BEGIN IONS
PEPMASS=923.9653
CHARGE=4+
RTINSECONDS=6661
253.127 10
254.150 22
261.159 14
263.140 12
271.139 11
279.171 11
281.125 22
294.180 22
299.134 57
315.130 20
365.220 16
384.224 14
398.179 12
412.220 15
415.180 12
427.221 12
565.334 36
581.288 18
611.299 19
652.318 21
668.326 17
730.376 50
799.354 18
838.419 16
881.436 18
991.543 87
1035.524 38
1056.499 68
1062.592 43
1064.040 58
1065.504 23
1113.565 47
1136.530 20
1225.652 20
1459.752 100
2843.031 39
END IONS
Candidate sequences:
* VIAENAAGQSDPSNIVGPVLADDPHYAPTLDLSAFK, probability 90%
Modified residues: none
Taxon: Danio rerio
Observed mass: 3691.832 Da
Residues whose order the peaks leave open: V1-D11, P12-I15, P18-D23, P24-H25, P28-D31, L32-S33, F35-K36
Fragment ions:
mz,ion
254.150,int. VGP
281.125,int. PSN-18
294.180,y2
299.134,int. PSN
315.130,int. AEN
365.220,y3
384.224,int. NIVG
398.179,int. PHY
412.220,int. PSNI
415.180,int. LADD
565.334,y5
581.288,b6-17
611.299,int. PVLADD
652.318,b7-17
730.376,y13^2+
991.543,y9
1035.524,y19^2+
1056.499,b11
1062.592,y10
1064.040,y20^2+
1113.565,y21^2+
1136.530,b12-17
1225.652,y11
1459.752,y13

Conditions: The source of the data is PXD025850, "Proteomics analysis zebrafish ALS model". The sample analysed here came from Danio rerio. Recorded for this sample: material: whole larvae; time: 6 days post fertilization. The proteins were cleaved with trypsin. Mass spectrometer used: Q Exactive.